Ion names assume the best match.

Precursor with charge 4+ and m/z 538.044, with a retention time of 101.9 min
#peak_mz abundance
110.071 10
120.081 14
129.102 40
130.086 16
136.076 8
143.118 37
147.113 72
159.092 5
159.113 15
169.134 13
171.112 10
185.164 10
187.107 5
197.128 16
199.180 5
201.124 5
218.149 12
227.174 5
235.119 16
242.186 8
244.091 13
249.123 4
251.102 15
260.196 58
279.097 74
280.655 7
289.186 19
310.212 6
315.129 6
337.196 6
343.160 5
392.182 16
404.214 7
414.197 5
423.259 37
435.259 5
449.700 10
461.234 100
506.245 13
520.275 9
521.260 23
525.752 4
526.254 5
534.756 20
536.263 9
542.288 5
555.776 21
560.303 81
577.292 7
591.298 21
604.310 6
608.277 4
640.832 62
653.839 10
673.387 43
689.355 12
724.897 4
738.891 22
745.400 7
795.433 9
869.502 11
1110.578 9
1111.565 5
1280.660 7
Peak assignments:
imm H: 110.071
y1-H2O: 129.102
y1-NH3: 130.086
a2: 143.118
y1: 147.113
internal VP-CO: 169.134
b2: 171.112
internal VP: 197.128
y2-NH3: 201.124
y2: 218.149
internal PH: 235.119
internal GDA: 244.091
y6²⁺: 280.655
y3: 289.186
internal IVP: 310.212
internal GDAA: 315.129
y7²⁺: 337.196
internal VGDA: 343.160
y4: 404.214
b8-NH3²⁺: 414.197
y9²⁺: 435.259
y5: 461.234
b10-H2O²⁺: 525.752
b10-H2O²⁺ isotope: 526.254
b10²⁺: 534.756
b5: 536.263
y6-H2O: 542.288
y6: 560.303
b11²⁺: 591.298
b12²⁺: 640.832
y7: 673.387
b13²⁺: 689.355
b14²⁺: 738.891
b15²⁺: 795.433
y9: 869.502
b12: 1280.660
Match: GIPHMPNPSHIVPVLVGDAAK (99%)
Mods: none | Molecular formula: C97H157N27O26S | Explained intensity: 65% | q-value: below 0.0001 | Neutral mass: 2148.147 Da

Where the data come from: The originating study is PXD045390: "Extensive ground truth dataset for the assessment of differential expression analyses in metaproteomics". The protease used was trypsin. Instrument used: Orbitrap Exploris 480. Fragmentation used: HCD.